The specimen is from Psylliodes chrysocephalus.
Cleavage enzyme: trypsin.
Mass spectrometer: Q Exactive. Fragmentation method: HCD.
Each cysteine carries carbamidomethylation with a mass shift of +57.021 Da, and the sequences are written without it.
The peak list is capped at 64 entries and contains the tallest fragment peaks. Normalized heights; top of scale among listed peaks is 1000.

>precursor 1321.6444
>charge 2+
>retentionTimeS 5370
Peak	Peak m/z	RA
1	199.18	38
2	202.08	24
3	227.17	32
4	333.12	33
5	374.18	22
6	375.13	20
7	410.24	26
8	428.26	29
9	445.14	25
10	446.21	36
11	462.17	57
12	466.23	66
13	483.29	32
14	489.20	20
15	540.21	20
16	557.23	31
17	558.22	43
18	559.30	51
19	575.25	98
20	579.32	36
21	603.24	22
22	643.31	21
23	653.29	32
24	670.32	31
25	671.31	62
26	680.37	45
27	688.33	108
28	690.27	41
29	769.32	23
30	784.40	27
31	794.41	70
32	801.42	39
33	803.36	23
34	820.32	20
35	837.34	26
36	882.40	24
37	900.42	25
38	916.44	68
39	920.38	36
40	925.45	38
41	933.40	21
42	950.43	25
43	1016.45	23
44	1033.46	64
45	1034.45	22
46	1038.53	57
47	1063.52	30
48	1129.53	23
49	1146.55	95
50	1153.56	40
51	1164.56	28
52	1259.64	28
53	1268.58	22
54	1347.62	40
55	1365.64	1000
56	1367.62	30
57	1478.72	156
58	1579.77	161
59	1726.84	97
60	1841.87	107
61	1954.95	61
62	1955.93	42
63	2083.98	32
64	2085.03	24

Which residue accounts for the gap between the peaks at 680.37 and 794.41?
It works out to 114.04, which fits asparagine (N) (residue mass 114.04).

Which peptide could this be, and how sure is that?
IISNMELDFTIPDDLMNTLSTMK
Estimated probability: 99%

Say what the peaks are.
1365.64 -> y12, 1579.77 -> y14, 1478.72 -> y13, 688.33 -> b6, 1841.87 -> y16, 1726.84 -> y15, 1146.55 -> b10-H2O, 794.41 -> y7, 916.44 -> b8, 466.23 -> y4, 671.31 -> b6-NH3, 1954.95 -> y17, 462.17 -> internal SNME, 1038.53 -> y9, 559.30 -> b5, 680.37 -> y6, 1153.56 -> y10, 1347.62 -> y12-H2O, 801.42 -> b7, 199.18 -> a2, 925.45 -> y8, 579.32 -> y5, 446.21 -> internal ISNM, 333.12 -> internal SNM, 227.17 -> b2, 2083.98 -> y18, 670.32 -> b6-H2O, 1063.52 -> b9, 428.26 -> b4, 1259.64 -> b11-H2O, 1164.56 -> b10, 784.40 -> b7-NH3, 410.24 -> b4-H2O, 202.08 -> internal SN, 374.18 -> internal MEL, 1268.58 -> y11, 489.20 -> internal MELD, 375.13 -> internal NME

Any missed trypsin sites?
It has none.

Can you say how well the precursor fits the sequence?
+2.0 ppm, based on a calculated m/z of 1321.6417.

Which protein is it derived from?
NADP-dependent oxidoreductase domain-containing protein (PSYICH_LOCUS8963, A0A9P0GAC3), residues 256 to 278.

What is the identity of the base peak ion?
m/z 1365.64 is assigned as y12, that is, the last 12 residues (PDDLMNTLSTMK), charge 1+.